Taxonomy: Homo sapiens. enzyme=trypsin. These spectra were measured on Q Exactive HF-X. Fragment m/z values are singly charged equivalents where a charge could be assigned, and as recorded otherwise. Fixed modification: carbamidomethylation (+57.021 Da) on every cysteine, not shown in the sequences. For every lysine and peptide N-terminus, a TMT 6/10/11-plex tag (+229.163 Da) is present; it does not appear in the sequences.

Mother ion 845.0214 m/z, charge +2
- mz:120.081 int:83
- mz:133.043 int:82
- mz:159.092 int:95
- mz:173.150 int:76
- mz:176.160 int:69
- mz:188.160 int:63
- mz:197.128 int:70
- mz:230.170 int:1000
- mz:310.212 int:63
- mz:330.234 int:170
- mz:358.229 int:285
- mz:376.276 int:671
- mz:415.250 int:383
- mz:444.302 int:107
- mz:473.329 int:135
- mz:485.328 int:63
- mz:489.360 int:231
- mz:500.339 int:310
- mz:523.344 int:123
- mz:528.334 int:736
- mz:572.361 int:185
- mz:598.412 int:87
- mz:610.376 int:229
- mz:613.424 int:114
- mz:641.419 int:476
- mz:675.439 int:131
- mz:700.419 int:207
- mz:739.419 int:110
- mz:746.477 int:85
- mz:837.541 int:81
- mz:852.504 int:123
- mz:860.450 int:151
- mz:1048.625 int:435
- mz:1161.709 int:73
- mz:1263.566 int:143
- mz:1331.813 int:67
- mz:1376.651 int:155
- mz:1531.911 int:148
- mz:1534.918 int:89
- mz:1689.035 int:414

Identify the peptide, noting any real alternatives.
QGLLPVLESFK 99%

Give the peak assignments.
| m/z | ion |
|---|---|
| 376.276 | y1 |
| 523.344 | y2 |
| 610.376 | y3 |
| 739.419 | y4 |
| 852.504 | y5 |
| 1048.625 | y7 |
| 1161.709 | y8 |
| 1331.813 | y10 |
| 358.229 | b1 |
| 415.250 | b2 |
| 528.334 | b3 |
| 641.419 | b4 |
| 837.541 | b6 |
| 330.234 | a1 |
| 500.339 | a3 |
| 613.424 | a4 |
| 1689.035 | precursor |
| 197.128 | int. PV |
| 310.212 | int. LPV |
| 120.081 | immonium F |
| 230.170 | whole tag |

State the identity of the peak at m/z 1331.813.
The signal at m/z 1331.813 corresponds to y10, namely the last 10 residues (GLLPVLESFK), charge 1+.

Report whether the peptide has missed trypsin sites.
None were missed.